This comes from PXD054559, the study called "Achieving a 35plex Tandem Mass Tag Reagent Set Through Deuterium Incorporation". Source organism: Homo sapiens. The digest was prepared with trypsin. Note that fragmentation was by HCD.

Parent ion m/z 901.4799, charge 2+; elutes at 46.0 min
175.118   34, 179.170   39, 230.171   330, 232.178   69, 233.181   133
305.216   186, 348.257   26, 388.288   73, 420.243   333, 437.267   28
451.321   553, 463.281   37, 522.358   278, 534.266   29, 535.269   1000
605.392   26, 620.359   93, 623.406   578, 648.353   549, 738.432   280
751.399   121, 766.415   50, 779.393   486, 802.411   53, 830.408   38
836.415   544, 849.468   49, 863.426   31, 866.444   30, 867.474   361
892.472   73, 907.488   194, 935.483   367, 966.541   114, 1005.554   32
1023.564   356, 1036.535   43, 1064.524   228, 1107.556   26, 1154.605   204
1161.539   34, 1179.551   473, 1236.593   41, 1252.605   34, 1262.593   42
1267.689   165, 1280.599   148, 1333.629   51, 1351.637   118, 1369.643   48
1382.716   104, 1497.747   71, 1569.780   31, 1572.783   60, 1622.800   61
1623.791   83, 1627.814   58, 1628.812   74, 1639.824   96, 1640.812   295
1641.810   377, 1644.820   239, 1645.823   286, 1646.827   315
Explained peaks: 451.321 (y1), 522.358 (y2), 623.406 (y3), 738.432 (y4), 867.474 (y5), 966.541 (y6), 1023.564 (y7), 1154.605 (y8), 1267.689 (y9), 1382.716 (y10), 420.243 (b1), 535.269 (b2), 648.353 (b3), 779.393 (b4), 836.415 (b5), 935.483 (b6), 1064.524 (b7), 1179.551 (b8), 1280.599 (b9), 1351.637 (b10), 605.392 (y3-H2O), 849.468 (y5-H2O), 1005.554 (y7-H2O), 1161.539 (b8-H2O), 1262.593 (b9-H2O), 1333.629 (b10-H2O), 620.359 (a3), 751.399 (a4), 907.488 (a6), 1036.535 (a7), 1252.605 (a9), 892.472 (precursor-H2O++), 305.216 (intact tag)
Match: [TMTpro]-DDLMGVEDTAK[TMTpro]
Probability correct: 99%
Mods: a TMTpro tag on the N-terminus and a TMTpro tag on K11; Calculated mass: 1800.9425 Da; Precursor error: +1.5 ppm; Bond coverage: 10 of 10; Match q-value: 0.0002; Protein match: Vacuolar protein sorting-associated protein 52 homolog (VPS52, Q8N1B4); Residues: 319-329; Organism: Homo sapiens; Precursor neutral mass: 1800.945 Da; Stretches of unproven order: none